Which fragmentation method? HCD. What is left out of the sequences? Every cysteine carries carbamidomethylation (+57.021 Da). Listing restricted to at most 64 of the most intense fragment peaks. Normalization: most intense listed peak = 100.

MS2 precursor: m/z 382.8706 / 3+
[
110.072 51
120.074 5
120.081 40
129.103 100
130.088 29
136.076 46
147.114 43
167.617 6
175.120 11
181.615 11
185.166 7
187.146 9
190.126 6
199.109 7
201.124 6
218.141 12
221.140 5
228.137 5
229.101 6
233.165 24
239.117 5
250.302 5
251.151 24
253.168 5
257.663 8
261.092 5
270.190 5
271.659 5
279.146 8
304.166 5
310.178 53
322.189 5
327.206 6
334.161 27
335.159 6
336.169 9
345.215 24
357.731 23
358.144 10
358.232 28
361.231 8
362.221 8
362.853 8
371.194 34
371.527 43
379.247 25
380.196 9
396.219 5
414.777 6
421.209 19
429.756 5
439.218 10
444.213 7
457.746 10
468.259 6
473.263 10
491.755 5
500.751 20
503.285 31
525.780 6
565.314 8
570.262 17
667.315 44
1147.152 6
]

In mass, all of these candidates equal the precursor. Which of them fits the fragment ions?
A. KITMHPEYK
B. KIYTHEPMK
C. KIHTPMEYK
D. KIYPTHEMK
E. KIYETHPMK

C, which is KIHTPMEYK. Count the b and y ions that match: 4 for A, 2 for B, 9 for C, 2 for D and 2 for E.

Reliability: near certain, 99%
Peak labels: imm(H) at 110.072, y1-H2O at 129.103, y1-NH3 at 130.088, imm(Y) at 136.076, y1 at 147.114, b3-NH3++ at 181.615, b3++ at 190.126, internal-TP at 199.109, internal-PM at 229.101, internal-HT at 239.117, internal-IH at 251.151, internal-ME at 261.092, y2 at 310.178, y5++ at 334.161, internal-HTP at 336.169, internal-PME at 358.144, b3-NH3 at 362.221, b3 at 379.247, y3-H2O at 421.209, y3 at 439.218, y7-H2O++ at 444.213, b8++ at 500.751, y4 at 570.262, y5 at 667.315